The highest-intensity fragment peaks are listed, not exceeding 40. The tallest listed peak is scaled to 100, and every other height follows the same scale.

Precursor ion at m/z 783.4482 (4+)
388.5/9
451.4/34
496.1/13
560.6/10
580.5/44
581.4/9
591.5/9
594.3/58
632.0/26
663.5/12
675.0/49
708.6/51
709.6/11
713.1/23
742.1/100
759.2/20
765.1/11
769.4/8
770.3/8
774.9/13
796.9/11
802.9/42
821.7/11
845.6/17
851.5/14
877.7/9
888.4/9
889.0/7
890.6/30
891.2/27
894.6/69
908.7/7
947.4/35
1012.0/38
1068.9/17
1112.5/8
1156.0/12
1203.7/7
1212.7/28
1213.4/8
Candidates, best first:
* (tmtpro)-ALTASEIEDLK(tmtpro)LENSSLQEK(tmtpro) 0.99
Formula: C118[13C]21H235N27[15N]6O46
Theoretical neutral mass: 3129.7591 Da
Precursor error: +1.5 ppm
Matched intensity: 40%
Backbone bonds with an ion: 11 of 19
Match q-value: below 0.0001
Taxon: Homo sapiens
Precursor neutral mass: 3129.764 Da
Fragment ions: 451.4 (y1), 496.1 (b7++), 560.6 (b8++), 580.5 (y2), 581.4 (y2 isotope), 708.6 (y3), 709.6 (y3 isotope), 821.7 (y4), 877.7 (b6), 890.6 (b11++ or y5-H2O), 908.7 (y5), 947.4 (b12++), 1012.0 (b13++), 1068.9 (b14++), 1112.5 (b15++), 1156.0 (b16++), 1212.7 (b17++)

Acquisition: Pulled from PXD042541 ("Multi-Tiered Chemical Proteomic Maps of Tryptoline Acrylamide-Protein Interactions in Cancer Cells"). Derived from Homo sapiens. The enzyme used for digestion was trypsin. Peptides were fragmented with CID. Fragment tolerance: 0.5 m/z.